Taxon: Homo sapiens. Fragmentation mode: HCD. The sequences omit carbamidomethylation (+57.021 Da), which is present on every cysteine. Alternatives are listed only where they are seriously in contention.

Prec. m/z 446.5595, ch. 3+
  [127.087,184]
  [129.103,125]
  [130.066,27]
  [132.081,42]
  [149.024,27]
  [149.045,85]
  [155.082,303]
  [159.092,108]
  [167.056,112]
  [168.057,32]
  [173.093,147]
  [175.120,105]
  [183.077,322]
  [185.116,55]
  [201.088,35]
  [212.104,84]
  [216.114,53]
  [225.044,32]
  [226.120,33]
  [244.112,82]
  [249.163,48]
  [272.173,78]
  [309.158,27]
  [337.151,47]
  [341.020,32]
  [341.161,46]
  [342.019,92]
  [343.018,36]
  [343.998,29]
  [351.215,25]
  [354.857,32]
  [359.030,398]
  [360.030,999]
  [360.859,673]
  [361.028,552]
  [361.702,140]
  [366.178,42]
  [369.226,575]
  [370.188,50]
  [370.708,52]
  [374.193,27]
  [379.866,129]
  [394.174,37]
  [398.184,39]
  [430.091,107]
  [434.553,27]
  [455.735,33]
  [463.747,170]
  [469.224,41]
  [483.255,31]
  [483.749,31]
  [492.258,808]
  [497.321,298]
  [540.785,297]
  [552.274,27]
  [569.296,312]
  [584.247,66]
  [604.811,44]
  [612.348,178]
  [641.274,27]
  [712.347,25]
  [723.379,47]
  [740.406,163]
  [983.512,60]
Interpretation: EAGPGWQDKPPR
Chance of being right: 99%
Chemical formula: C59H88N18O18 | Organism: Homo sapiens | Neutral mass: 1336.657 Da | Residues the ladder does not order: none
Fragment assignments: 175.12 [y1+] | 272.17 [y2+] | 369.23 [y3+] | 185.12 [y3++] | 497.32 [y4+] | 249.16 [y4++] | 612.35 [y5+] | 740.41 [y6+] | 370.71 [y6++] | 463.75 [y7++] | 983.51 [y8+] | 492.26 [y8++] | 540.79 [y9++] | 360.86 [y9+++] | 569.30 [y10++] | 379.87 [y10+++] | 604.81 [y11++] | 201.09 [b2+] | 351.22 [y3-H2O+] | 723.38 [y6-NH3+] | 361.70 [y6-H2O++] | 483.26 [y8-H2O++] | 483.75 [y8-NH3++] | 183.08 [b2-H2O+] | 337.15 [b4-H2O+] | 394.17 [b5-H2O+] | 173.09 [a2+] | 127.09 [internal GP-CO] | 155.08 [internal GP] | 212.10 [internal GPG] | 226.12 [internal AGP] | 341.16 [internal PGW] | 398.18 [internal GPGW] | 469.22 [internal PGWQ] | 584.25 [internal PGWQD] | 712.35 [internal PGWQDK] | 159.09 [imm W]